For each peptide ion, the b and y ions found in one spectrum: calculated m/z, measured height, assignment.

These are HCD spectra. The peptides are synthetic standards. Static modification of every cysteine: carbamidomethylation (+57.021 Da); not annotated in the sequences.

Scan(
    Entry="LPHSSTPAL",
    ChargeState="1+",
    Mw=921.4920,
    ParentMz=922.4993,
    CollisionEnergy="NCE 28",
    m_z=[712.36, 623.31, 348.20, 809.42, 435.24, 791.40, 300.19, 522.27],
    y=[100, 63, 24, 23, 18, 14, 12, 8],
    ion=["y7+", "b6+", "b3+", "y8+", "b4+", "b8+", "y3+", "b5+"]
)

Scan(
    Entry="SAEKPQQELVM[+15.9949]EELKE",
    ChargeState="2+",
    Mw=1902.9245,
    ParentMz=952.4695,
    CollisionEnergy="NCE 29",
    m_z=[1488.73, 276.16, 808.91, 1110.58, 288.12, 159.08, 744.87, 1011.51, 416.21, 1515.70, 389.24, 758.35, 873.43, 893.43, 1628.78, 513.27, 794.36, 1006.51, 898.43, 641.33, 647.32, 693.83, 1257.61, 629.31],
    y=[100, 57, 37, 36, 34, 29, 26, 23, 22, 21, 20, 16, 16, 16, 16, 15, 15, 15, 13, 12, 12, 12, 12, 10],
    ion=["y12+", "y2+", "y13++", "b10+", "b3+", "b2+", "y12++", "b9+", "b4+", "b13+", "y3+", "b13++", "y14++", "y7+", "b14+", "b5+", "y6+", "y8+", "b8+", "b6+", "y5+", "b12++", "b11+", "b11++"]
)

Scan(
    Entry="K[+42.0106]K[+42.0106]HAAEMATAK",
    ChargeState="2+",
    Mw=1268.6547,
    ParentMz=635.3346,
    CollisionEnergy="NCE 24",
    m_z=[929.45, 341.22, 792.39, 465.23, 721.35, 147.11, 550.28, 218.15, 951.47, 478.28, 549.31, 1123.56, 319.20, 749.39, 1052.52],
    y=[100, 50, 32, 29, 22, 20, 12, 11, 9, 8, 8, 8, 7, 7, 7],
    ion=["y9+", "b2+", "y8+", "y9++", "y7+", "y1+", "y10++", "y2+", "b8+", "b3+", "b4+", "b10+", "y3+", "b6+", "b9+"]
)

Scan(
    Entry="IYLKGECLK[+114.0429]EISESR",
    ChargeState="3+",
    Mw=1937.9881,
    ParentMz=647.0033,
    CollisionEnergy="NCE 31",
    m_z=[720.35, 831.93, 591.31, 775.39, 478.23, 277.15, 913.46, 962.49, 481.75, 262.15, 977.51, 864.43, 391.19, 618.31, 711.34, 175.12, 610.33, 674.85, 704.40, 774.91, 538.29, 1421.67, 390.24, 1075.57, 731.39],
    y=[100, 79, 65, 60, 59, 52, 49, 25, 23, 22, 18, 16, 14, 14, 13, 12, 11, 10, 9, 8, 7, 7, 6, 5, 4],
    ion=["y6+", "y13++", "y5+", "y12++", "y4+", "b2+", "y14++", "y7+", "y7++", "y2+", "b8+", "b7+", "y3+", "y9++", "y11++", "y1+", "b9++", "b10++", "b6+", "b12++", "y8++", "y11+", "b3+", "y8+", "b11++"]
)

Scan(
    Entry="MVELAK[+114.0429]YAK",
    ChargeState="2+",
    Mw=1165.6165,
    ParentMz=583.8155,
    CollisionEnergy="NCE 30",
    m_z=[936.51, 231.12, 807.47, 694.39, 360.16, 623.35, 1035.58, 381.21, 147.11, 218.15, 518.30, 473.24, 404.24, 468.76, 544.28, 786.42],
    y=[100, 43, 40, 39, 26, 18, 18, 13, 6, 5, 5, 4, 1, 1, 1, 1],
    ion=["y7+", "b2+", "y6+", "y5+", "b3+", "y4+", "y8+", "y3+", "y1+", "y2+", "y8++", "b4+", "y6++", "y7++", "b5+", "b6+"]
)

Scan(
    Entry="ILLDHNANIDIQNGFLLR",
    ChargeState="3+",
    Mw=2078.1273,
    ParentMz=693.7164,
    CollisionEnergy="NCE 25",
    m_z=[719.42, 560.29, 1119.58, 847.48, 605.38, 891.47, 1075.59, 227.18, 1004.55, 1232.66, 446.24, 960.56, 926.99, 401.29, 424.24, 616.84, 288.20, 175.12, 480.78, 766.40, 548.36, 502.78, 777.43, 680.86, 737.89, 594.84, 360.21, 706.39, 983.53, 1360.72, 340.26, 538.30, 592.35, 812.93, 839.93, 870.44, 1188.67],
    y=[100, 99, 86, 80, 52, 42, 29, 24, 24, 23, 22, 21, 18, 14, 14, 14, 13, 12, 12, 12, 11, 9, 9, 6, 5, 4, 3, 3, 3, 3, 2, 2, 2, 2, 2, 2, 2],
    ion=["y6+", "b10++", "b10+", "y7+", "y5+", "b8+", "y9+", "b2+", "b9+", "b11+", "b8++", "y8+", "y16++", "y3+", "y7++", "b11++", "y2+", "y1+", "y8++", "b14++", "y4+", "b9++", "b7+", "b12++", "b13++", "y10++", "y6++", "b6+", "y17++", "b12+", "b3+", "y9++", "b5+", "y14++", "b15++", "y15++", "y10+"]
)

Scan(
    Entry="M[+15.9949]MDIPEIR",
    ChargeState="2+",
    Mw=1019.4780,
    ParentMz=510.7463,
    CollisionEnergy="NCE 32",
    m_z=[514.30, 742.41, 627.38, 288.20, 394.11, 279.08, 873.45, 175.12, 257.65, 417.25, 507.19],
    y=[100, 53, 44, 38, 37, 27, 12, 11, 8, 4, 4],
    ion=["y4+", "y6+", "y5+", "y2+", "b3+", "b2+", "y7+", "y1+", "y4++", "y3+", "b4+"]
)

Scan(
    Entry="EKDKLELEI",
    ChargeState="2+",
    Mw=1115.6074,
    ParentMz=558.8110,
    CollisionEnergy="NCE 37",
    m_z=[132.10, 743.39, 856.48, 614.35, 373.17, 859.48, 985.52, 261.14, 501.27, 258.14, 374.23, 428.74, 494.29, 503.27],
    y=[100, 28, 28, 19, 15, 13, 13, 11, 11, 9, 6, 4, 2, 2],
    ion=["y1+", "b6+", "b7+", "b5+", "b3+", "y7+", "b8+", "y2+", "b4+", "b2+", "y3+", "b7++", "y8++", "y4+"]
)

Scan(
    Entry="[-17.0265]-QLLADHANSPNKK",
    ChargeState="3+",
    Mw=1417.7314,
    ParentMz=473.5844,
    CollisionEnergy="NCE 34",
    m_z=[541.27, 448.24, 597.81, 505.75, 758.42, 486.30, 687.38, 147.11, 338.21, 573.34, 225.12, 275.21, 389.25, 243.66, 287.17, 846.41, 895.47, 661.33, 732.37, 1010.50, 379.71],
    y=[100, 57, 39, 35, 29, 23, 18, 16, 15, 12, 9, 9, 5, 4, 3, 3, 3, 2, 2, 2, 1],
    ion=["y10++", "y8++", "y11++", "y9++", "y7+", "y4+", "y6+", "y1+", "b3+", "y5+", "b2+", "y2+", "y3+", "y4++", "y5++", "b8+", "y8+", "b6+", "b7+", "y9+", "y7++"]
)

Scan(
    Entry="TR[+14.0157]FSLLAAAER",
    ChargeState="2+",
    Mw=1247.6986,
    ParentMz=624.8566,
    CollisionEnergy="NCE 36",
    m_z=[977.54, 175.12, 830.47, 272.17, 630.36, 1074.59, 743.44, 874.51, 803.48, 517.27, 732.44, 945.55, 574.33, 304.16, 446.24, 402.24, 619.36, 366.72],
    y=[100, 80, 51, 39, 31, 29, 28, 27, 24, 23, 17, 17, 15, 7, 6, 5, 5, 4],
    ion=["y9+", "y1+", "y8+", "b2+", "y6+", "b10+", "y7+", "b8+", "b7+", "y5+", "b6+", "b9+", "y10++", "y2+", "y4+", "b7++", "b5+", "b6++"]
)

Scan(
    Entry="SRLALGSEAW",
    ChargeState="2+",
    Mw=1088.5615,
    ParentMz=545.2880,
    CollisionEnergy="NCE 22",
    m_z=[885.48, 205.10, 814.44, 276.13, 541.35, 443.24, 407.72, 428.26, 685.40, 598.37, 549.23, 662.31, 244.14, 405.18, 492.21],
    y=[100, 66, 39, 22, 12, 11, 9, 6, 6, 5, 4, 4, 2, 2, 1],
    ion=["b9+", "y1+", "b8+", "y2+", "b5+", "b9++", "b8++", "b4+", "b7+", "b6+", "y5+", "y6+", "b2+", "y3+", "y4+"]
)